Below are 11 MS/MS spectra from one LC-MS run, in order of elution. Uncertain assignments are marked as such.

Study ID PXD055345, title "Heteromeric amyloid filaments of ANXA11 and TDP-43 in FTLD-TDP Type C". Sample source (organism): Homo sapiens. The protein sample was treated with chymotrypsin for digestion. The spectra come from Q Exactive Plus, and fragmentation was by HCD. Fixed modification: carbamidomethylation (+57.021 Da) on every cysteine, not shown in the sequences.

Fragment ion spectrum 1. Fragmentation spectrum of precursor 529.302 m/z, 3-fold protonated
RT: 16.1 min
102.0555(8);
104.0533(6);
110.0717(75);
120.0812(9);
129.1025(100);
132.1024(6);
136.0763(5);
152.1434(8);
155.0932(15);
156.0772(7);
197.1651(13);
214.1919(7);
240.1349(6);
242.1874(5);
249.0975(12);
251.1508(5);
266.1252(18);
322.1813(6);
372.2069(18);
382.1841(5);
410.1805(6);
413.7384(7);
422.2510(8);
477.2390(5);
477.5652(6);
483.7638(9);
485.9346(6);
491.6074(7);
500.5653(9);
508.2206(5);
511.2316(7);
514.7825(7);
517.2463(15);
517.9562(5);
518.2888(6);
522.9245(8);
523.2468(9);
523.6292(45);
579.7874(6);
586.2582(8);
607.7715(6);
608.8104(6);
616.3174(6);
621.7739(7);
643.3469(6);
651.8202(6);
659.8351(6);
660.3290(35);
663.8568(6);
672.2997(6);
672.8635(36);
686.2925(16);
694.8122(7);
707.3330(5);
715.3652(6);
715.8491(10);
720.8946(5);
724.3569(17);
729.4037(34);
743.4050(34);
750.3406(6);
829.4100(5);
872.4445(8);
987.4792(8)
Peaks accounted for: 132.1024 is y1+; 518.2888 is y4+; 743.4050 is y6+; 372.2069 is y6++; 872.4445 is y7+; 987.4792 is y8+; 608.8104 is y10++; 672.8635 is y11++; 729.4037 is y12++; 242.1874 is b2+; 422.2510 is b7++; 663.8568 is y11-H2O++; 720.8946 is y12-NH3++; 413.7384 is b7-NH3++; 214.1919 is a2+; 523.6292 is precursor-NH3+++; 102.0555 is imm(E)
Proposed peptide: KLKTKDEPQRETL - 99%
Organism: Homo sapiens
Peptide ends: one end was not made by the enzyme

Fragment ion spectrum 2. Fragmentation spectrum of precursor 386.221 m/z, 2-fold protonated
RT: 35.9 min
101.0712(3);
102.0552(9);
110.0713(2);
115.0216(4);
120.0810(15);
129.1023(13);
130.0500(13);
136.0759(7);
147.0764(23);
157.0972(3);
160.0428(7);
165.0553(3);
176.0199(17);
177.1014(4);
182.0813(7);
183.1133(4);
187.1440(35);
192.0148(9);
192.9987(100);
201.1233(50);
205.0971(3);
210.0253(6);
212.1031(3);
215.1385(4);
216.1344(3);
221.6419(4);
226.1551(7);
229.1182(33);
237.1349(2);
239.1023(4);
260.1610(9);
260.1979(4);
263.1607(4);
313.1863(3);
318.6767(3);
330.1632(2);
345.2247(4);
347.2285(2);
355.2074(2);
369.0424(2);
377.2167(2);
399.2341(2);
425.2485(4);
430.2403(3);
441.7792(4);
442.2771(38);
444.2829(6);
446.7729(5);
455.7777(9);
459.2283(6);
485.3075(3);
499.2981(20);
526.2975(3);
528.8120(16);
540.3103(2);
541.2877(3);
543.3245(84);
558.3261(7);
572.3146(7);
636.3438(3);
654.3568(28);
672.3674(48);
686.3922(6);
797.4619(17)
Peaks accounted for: 345.2247 is y3+; 442.2771 is y4+; 221.6419 is y4++; 543.3245 is y5+; 672.3674 is y6+; 229.1182 is b2+; 330.1632 is b3+; 425.2485 is y4-NH3+; 526.2975 is y5-NH3+; 263.1607 is y5-H2O++; 654.3568 is y6-H2O+; 201.1233 is a2+; 377.2167 is precursor-H2O++; 355.2074 is TPR internal; 102.0552 is imm(E)
Proposed peptide: VETPRGL - 98%
Organism: Homo sapiens

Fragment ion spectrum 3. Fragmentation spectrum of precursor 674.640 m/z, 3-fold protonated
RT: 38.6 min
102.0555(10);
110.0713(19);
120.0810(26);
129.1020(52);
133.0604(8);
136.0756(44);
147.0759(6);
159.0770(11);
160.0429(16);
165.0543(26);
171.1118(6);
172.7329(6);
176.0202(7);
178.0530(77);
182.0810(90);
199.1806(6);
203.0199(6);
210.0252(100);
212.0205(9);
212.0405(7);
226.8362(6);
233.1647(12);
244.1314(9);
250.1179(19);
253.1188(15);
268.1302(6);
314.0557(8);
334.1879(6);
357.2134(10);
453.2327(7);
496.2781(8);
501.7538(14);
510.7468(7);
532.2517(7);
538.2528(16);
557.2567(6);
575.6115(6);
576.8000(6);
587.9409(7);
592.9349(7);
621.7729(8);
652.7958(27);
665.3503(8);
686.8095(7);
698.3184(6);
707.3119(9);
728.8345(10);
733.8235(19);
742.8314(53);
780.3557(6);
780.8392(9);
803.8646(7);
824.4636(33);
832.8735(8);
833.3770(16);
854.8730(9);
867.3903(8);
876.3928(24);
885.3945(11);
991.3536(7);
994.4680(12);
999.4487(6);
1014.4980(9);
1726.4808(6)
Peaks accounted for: 182.0810 is y1+; 253.1188 is y2+; 538.2528 is y5+; 833.3770 is y17++; 557.2567 is b5+; 707.3119 is b14++; 742.8314 is b15++; 885.3945 is b18++; 698.3184 is b14-H2O++; 733.8235 is b15-H2O++; 832.8735 is b17-H2O++; 876.3928 is b18-H2O++; 102.0555 is imm(E); 136.0756 is imm(Y)
Proposed peptide: (+42.01)-ADKEAGGSDGPRETAPTSAY - 30%; alternatively other - 70%

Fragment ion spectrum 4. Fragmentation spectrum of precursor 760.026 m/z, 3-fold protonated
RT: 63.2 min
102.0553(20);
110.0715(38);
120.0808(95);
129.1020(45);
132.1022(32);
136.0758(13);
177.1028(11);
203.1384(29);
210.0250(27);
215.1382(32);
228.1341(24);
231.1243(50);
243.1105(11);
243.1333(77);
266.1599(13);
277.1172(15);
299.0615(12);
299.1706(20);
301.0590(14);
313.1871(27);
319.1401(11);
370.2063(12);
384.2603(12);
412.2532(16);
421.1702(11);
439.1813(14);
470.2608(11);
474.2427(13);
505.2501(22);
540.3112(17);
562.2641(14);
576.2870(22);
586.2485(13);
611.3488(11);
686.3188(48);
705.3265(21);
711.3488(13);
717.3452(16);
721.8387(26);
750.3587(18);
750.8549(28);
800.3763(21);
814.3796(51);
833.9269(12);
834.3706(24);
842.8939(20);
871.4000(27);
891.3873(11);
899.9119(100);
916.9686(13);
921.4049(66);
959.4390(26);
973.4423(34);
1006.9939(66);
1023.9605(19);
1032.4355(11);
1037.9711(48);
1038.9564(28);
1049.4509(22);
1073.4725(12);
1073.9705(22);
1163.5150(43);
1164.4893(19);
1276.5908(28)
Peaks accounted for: 132.1022 is y1+; 203.1384 is y2+; 686.3188 is b13++; 721.8387 is b14++; 750.3587 is b15++; 814.3796 is b16++; 842.8939 is b17++; 871.4000 is b18++; 899.9119 is b19++; 973.4423 is b20++; 1037.9711 is b21++; 1073.4725 is b22++; 370.2063 is b6-NH3++; 834.3706 is b17-NH3++; 891.3873 is b19-NH3++; 243.1105 is GQG internal; 319.1401 is GGGF internal; 102.0553 is imm(E); 120.0808 is imm(F); 750.8549 is b15++ iso1; 1073.9705 is b22++ iso1
Proposed peptide: RFQPAREGEAGGDAGQGGGFEAL picked at isotope +1 - 90%
Organism: Homo sapiens

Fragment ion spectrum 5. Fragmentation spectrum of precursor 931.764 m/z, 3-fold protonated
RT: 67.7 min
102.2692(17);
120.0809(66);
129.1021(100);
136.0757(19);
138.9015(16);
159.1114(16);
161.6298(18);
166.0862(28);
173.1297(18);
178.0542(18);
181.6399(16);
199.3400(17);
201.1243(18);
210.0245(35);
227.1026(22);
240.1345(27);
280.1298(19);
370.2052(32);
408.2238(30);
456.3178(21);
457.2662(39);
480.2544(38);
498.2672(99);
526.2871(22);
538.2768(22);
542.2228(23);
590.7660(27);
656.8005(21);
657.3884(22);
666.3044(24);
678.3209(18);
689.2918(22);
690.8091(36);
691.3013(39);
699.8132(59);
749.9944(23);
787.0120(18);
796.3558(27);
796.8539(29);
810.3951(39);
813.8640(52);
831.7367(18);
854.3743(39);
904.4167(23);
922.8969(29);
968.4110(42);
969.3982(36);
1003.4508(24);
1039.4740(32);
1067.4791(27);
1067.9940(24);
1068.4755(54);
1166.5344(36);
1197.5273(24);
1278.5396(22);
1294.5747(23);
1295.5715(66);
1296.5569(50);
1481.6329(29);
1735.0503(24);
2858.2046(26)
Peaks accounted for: 166.0862 is y1+; 280.1298 is y2+; 408.2238 is y3+; 666.3044 is y5+; 854.3743 is y7+; 968.4110 is y8+; 1067.4791 is y9+; 1166.5344 is y10+; 1295.5715 is y11+; 370.2052 is b4+; 498.2672 is b5+; 810.3951 is b8+; 1039.4740 is b10+; 1197.5273 is b12+; 699.8132 is b14++; 813.8640 is b16++; 480.2544 is b5-H2O+; 590.7660 is b12-NH3++; 1294.5747 is b13-NH3+; 690.8091 is b14-H2O++; 691.3013 is b14-NH3++; 904.4167 is b18-NH3++; 120.0809 is imm(F); 1068.4755 is y9+ iso1
Proposed peptide: SGPKQPSQNDSANSVEVVNGMEEKNF picked at isotope +1 - 98%
Organism: Homo sapiens

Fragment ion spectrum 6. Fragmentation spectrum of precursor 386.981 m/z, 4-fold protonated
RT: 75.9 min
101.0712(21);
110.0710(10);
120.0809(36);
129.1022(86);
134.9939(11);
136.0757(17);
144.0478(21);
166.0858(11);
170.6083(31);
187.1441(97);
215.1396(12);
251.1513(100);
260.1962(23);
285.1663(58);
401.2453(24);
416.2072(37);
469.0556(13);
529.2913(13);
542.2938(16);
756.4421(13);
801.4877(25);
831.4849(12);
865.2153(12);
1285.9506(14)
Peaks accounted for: 260.1962 is y2+; 187.1441 is y3++; 801.4877 is y7+; 401.2453 is y7++; 285.1663 is b3+; 416.2072 is b4+; 529.2913 is b5+; 101.0712 is a2+; 215.1396 is IT internal
Proposed peptide: GARMITIDGKQIKL picked at isotope +1 - 90%
Organism: Homo sapiens

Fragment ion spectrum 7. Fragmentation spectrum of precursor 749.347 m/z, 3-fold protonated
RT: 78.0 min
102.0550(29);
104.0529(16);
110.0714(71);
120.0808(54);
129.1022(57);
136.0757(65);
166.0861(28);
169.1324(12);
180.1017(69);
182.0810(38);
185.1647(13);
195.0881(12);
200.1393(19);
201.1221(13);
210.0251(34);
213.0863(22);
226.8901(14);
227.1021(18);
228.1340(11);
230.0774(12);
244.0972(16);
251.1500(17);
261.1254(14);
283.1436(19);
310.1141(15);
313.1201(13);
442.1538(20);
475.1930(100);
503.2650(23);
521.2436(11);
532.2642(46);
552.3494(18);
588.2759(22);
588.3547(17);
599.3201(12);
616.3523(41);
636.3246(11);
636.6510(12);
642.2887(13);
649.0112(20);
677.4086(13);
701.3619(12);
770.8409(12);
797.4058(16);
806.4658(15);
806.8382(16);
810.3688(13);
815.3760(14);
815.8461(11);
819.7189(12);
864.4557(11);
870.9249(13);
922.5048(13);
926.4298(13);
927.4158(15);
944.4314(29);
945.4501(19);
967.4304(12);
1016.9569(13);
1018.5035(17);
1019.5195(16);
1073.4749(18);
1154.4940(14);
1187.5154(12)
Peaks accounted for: 166.0861 is y1+; 475.1930 is y4+; 588.2759 is y5+; 701.3619 is y6+; 944.4314 is y8+; 1073.4749 is y9+; 1187.5154 is y10+; 261.1254 is b2+; 503.2650 is b4+; 616.3523 is b5+; 797.4058 is y7-H2O+; 926.4298 is y8-H2O+; 927.4158 is y8-NH3+; 552.3494 is b5-CH4SO+; 599.3201 is b5-NH3+; 1154.4940 is b10-NH3+; 642.2887 is b11-NH3++; 945.4501 is b16-NH3++; 588.3547 is a5+; 310.1141 is HGD internal; 442.1538 is PDND internal; 102.0550 is imm(E); 104.0529 is imm(M); 110.0714 is imm(H); 120.0808 is imm(F)
Proposed peptide: LM(+15.99)KNLPDNDNEENLIHGDF picked at isotope +2 - 98%
Organism: Homo sapiens

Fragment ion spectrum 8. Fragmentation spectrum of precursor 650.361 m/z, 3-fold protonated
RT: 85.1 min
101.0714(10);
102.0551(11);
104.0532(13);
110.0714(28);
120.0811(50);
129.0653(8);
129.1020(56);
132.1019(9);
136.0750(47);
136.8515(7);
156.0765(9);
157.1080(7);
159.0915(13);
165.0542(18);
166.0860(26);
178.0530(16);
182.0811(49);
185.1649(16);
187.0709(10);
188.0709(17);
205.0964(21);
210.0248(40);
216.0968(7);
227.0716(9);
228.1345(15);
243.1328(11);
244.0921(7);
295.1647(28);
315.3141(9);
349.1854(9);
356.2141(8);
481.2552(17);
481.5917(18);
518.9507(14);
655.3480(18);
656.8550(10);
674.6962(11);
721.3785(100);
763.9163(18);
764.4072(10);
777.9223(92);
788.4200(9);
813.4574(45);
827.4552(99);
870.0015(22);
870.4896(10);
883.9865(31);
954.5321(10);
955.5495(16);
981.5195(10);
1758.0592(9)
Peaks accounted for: 182.0811 is y1+; 295.1647 is y2+; 655.3480 is b6+; 656.8550 is b12++; 721.3785 is b13++; 777.9223 is b14++; 827.4552 is b15++; 883.9865 is b16++; 101.0714 is AG-CO internal; 129.0653 is AG internal; 243.1328 is EI internal; 102.0551 is imm(E); 136.0750 is imm(Y)
Proposed peptide: RTKGPDRLPAGYEIVLY picked at isotope +1 - 90%
Organism: Homo sapiens

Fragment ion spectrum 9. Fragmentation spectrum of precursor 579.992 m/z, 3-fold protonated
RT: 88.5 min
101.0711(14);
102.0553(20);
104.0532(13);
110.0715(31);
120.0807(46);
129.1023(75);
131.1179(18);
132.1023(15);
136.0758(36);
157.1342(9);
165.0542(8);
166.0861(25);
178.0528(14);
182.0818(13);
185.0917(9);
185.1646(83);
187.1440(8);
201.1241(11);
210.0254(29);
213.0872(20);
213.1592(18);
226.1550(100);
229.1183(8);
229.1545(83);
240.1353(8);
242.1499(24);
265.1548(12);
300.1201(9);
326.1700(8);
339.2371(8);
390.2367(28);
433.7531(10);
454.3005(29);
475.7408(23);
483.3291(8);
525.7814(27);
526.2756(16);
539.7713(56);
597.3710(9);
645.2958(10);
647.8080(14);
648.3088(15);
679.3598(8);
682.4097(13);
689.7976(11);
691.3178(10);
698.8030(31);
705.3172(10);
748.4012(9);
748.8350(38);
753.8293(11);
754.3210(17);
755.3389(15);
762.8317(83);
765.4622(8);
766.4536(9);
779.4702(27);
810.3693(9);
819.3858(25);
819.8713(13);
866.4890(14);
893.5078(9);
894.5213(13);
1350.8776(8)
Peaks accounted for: 132.1023 is y1+; 229.1545 is y2+; 454.3005 is y4+; 682.4097 is y6+; 779.4702 is y7+; 390.2367 is y7++; 866.4890 is y8+; 433.7531 is y8++; 748.4012 is y13++; 242.1499 is b2+; 483.3291 is b4+; 339.2371 is y3-H2O+; 101.0711 is imm(Q); 102.0553 is imm(E); 104.0532 is imm(M)
Proposed peptide: LQKLQMESPDLPKPL picked at isotope +1 - 99%
Organism: Homo sapiens

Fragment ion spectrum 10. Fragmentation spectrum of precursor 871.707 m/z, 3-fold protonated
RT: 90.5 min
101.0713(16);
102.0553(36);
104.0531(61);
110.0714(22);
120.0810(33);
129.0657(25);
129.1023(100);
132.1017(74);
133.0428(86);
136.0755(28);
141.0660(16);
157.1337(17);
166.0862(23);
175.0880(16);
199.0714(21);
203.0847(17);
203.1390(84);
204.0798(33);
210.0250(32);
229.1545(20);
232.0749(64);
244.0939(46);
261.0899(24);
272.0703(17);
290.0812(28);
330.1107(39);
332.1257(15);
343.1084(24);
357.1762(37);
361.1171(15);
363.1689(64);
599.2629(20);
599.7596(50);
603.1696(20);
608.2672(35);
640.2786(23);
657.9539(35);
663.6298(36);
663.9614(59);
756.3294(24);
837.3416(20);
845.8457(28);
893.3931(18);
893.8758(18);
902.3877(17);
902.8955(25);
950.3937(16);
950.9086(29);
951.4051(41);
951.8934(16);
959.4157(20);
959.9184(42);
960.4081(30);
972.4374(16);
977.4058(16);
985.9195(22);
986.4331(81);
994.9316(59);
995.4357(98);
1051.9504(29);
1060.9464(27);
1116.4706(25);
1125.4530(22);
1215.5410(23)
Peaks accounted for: 132.1017 is y1+; 203.1390 is y2+; 363.1689 is y3+; 244.0939 is b2+; 357.1762 is b3+; 1215.5410 is b10+; 608.2672 is b10++; 845.8457 is b14++; 902.3877 is b15++; 959.4157 is b16++; 994.9316 is b17++; 599.2629 is b10-H2O++; 599.7596 is b10-NH3++; 837.3416 is b14-NH3++; 893.3931 is b15-H2O++; 893.8758 is b15-NH3++; 950.9086 is b16-NH3++; 985.9195 is b17-H2O++; 986.4331 is b17-NH3++; 1051.9504 is b18-NH3++; 1116.4706 is b19-NH3++; 101.0713 is a1+; 175.0880 is AM-CO internal; 203.0847 is AM internal; 204.0798 is CA-CO internal; 232.0749 is CA internal; 261.0899 is ME internal; 272.0703 is EC-H2O internal; 290.0812 is EC internal; 332.1257 is W(+15.99)E internal; 343.1084 is ECA-H2O internal; 361.1171 is ECA internal; 603.1696 is PDCDD internal; 102.0553 is imm(E); 104.0531 is imm(M); 133.0428 is imm(C(cam)); 902.8955 is b15++ iso1; 951.4051 is b16-NH3++ iso1; 959.9184 is b16++ iso1; 995.4357 is b17++ iso1
Proposed peptide: QDIKKPDCDDW(+15.99)ESGLNAMECAL picked at isotope +2 - 65%; alternatively QDIKKPDCDDWESGLN(+0.98)AM(+15.99)ECAL picked at isotope +1 - 15%; alternatively QDIKKPDCDDWESGLNAM(+15.99)ECAL picked at isotope +2 - 10%
Organism: Homo sapiens

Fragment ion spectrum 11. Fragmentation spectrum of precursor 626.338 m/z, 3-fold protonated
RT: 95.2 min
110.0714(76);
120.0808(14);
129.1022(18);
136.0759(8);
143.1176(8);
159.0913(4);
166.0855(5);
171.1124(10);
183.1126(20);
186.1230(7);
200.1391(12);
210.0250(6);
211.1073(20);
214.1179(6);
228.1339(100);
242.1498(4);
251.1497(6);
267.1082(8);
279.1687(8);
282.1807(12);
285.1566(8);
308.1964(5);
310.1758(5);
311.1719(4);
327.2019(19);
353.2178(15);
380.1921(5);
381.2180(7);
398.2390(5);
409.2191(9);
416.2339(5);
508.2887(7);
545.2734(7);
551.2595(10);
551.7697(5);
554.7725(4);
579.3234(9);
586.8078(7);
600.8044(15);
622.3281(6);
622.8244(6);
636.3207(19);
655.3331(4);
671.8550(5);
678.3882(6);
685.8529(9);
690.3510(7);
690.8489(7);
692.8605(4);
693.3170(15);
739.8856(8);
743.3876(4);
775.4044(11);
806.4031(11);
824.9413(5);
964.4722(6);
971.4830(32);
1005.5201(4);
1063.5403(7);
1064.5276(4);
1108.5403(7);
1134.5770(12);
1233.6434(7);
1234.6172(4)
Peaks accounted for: 166.0855 is y1+; 279.1687 is y2+; 545.2734 is y4+; 971.4830 is y8+; 1108.5403 is y9+; 554.7725 is y9++; 690.3510 is y12++; 739.8856 is y13++; 775.4044 is y14++; 824.9413 is y15++; 228.1339 is b2+; 327.2019 is b3+; 398.2390 is b4+; 211.1073 is b2-NH3+; 310.1758 is b3-NH3+; 200.1391 is a2+; 143.1176 is VA-CO internal; 171.1124 is VA internal; 186.1230 is NV-CO internal; 214.1179 is NV internal; 242.1498 is AVA internal; 251.1497 is LH internal; 267.1082 is EH internal; 285.1566 is NVA internal; 380.1921 is EHI internal; 409.2191 is ASLH internal; 693.3170 is PLTDEH internal; 110.0714 is imm(H); 120.0808 is imm(F); 690.8489 is y12++ iso1
Proposed peptide: LNVAVASLHPLTDEHIF picked at isotope +1 - 99%
Organism: Homo sapiens